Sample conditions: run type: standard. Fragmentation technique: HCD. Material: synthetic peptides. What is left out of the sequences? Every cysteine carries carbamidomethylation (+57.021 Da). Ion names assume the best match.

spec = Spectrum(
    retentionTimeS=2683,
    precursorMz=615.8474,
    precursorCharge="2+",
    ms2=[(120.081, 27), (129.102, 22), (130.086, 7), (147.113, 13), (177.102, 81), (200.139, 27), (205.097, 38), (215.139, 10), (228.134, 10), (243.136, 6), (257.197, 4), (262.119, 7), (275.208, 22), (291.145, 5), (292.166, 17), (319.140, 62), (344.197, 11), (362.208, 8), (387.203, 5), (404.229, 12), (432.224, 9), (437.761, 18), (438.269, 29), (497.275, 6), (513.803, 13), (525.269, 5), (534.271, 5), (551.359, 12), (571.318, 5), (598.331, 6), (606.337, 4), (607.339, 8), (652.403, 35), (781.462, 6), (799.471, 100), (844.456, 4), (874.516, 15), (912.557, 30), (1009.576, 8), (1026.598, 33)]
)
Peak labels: y1+ +K (147.113) | y2+ +K (275.208) | y3+ +Y (438.269) | y4+ +L (551.359) | y5+ +T (652.403) | y6+ +F (799.471) | y7+ +I (912.557) | y8+ +N (1026.598) | y8++ (513.803) | b2+ +GF (205.097) | b3+ +N (319.140) | b4+ +I (432.224) | y1-H2O+ (129.102) | y1-NH3+ (130.086) | y2-H2O+ (257.197) | y6-H2O+ (781.462) | y8-NH3+ (1009.576) | a2+ (177.102) | a3+ (291.145) | a4+ (404.229) | p-NH3++ (607.339) | int NI-CO (200.139) | int TL (215.139) | int NI (228.134) | int FN (262.119) | int YK (292.166) | int IFT-H2O (344.197) | int IFT (362.208) | int FTLY (525.269) | immonium F (120.081)
First choice: GFNIFTLYKK
Confidence: 99%
Next best: nothing close
Modified residues: none; Elemental formula: C61H91N13O14; Theoretical neutral mass: 1229.6808 Da; Error: -0.5 ppm; Explained intensity: 90%; Bond coverage: 8 of 9; Measured neutral mass: 1229.680 Da